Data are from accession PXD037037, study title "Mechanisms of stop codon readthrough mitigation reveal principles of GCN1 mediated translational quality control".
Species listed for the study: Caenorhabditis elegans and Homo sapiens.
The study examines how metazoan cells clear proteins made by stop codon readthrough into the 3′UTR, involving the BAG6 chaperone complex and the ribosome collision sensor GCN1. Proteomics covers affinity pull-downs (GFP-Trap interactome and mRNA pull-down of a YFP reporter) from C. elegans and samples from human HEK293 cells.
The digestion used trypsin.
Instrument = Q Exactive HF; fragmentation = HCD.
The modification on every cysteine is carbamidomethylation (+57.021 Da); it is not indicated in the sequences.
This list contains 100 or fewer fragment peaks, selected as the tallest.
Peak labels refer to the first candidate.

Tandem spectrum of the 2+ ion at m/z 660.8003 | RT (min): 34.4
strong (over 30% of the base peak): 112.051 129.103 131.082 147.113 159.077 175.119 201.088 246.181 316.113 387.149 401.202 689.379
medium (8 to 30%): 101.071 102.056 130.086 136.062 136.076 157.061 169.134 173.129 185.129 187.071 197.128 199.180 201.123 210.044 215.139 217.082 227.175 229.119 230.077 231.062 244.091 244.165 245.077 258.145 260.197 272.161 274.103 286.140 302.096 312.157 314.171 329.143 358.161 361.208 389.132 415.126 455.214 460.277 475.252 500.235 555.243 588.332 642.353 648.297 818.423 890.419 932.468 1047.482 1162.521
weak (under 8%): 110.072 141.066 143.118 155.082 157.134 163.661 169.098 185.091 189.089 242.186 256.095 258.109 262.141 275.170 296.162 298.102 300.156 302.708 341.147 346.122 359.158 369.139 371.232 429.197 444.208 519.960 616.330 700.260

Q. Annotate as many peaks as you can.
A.
147.113,y1
246.181,y2
361.208,y3
475.252,y4
588.332,y5
689.379,y6
818.423,y7
932.468,y8
1162.521,y10
159.077,b2
274.103,b3
389.132,b4
129.103,y1-H2O
130.086,y1-NH3
401.202,y7-NH3++
141.066,b2-H2O
256.095,b3-H2O
131.082,a2
302.096,int ADD
329.143,int NDV
444.208,int TIND
102.056,Imm-E

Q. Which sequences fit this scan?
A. SADDNETINDVK - 99%

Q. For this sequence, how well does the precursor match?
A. The calculated m/z equals 660.7993; accordingly, the error equals +1.5 ppm.

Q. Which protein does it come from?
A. Uncharacterized protein (CELE_Y46G5A.14, Q9U2F4, Caenorhabditis elegans), residues 83 to 94.